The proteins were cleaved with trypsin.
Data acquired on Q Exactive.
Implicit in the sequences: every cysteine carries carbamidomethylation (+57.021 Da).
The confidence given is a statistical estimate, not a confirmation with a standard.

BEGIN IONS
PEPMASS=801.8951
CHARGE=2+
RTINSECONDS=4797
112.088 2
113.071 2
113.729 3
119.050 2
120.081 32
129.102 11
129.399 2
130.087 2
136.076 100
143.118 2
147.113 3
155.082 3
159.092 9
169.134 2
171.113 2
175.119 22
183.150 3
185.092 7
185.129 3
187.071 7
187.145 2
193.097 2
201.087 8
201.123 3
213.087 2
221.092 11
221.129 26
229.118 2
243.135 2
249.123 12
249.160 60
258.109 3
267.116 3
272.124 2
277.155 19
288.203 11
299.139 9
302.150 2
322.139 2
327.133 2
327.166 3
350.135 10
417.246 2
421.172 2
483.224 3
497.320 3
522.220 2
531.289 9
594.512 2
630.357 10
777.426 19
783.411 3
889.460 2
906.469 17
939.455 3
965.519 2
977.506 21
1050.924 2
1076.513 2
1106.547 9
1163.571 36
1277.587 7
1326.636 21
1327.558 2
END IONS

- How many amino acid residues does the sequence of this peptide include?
  Its length is 13 residues.

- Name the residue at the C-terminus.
  Arginine, symbol R.

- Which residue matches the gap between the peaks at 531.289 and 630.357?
  gap=99.068; residue=valine (V); residue mass=99.068

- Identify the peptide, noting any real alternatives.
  {"LYYGEAEFVNELR": "99%"}

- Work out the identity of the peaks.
  112.088 → imm(R-NH3)
120.081 → imm(F)
136.076 → imm(Y)
175.119 → y1
187.071 → internal GE
193.097 → internal YG-CO
201.087 → internal EA
221.092 → internal YG
243.135 → internal EL
249.160 → a2
258.109 → internal GEA
277.155 → b2
288.203 → y2
299.139 → internal YY-CO
327.133 → internal YY
350.135 → internal YGE
417.246 → y3
421.172 → internal YGEA
531.289 → y4
630.357 → y5
777.426 → y6
906.469 → y7
977.506 → y8
1106.547 → y9
1163.571 → y10
1326.636 → y11

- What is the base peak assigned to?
  Assignment for m/z 136.076: imm(Y), i.e. the immonium ion of tyrosine.

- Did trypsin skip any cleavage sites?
  It has none.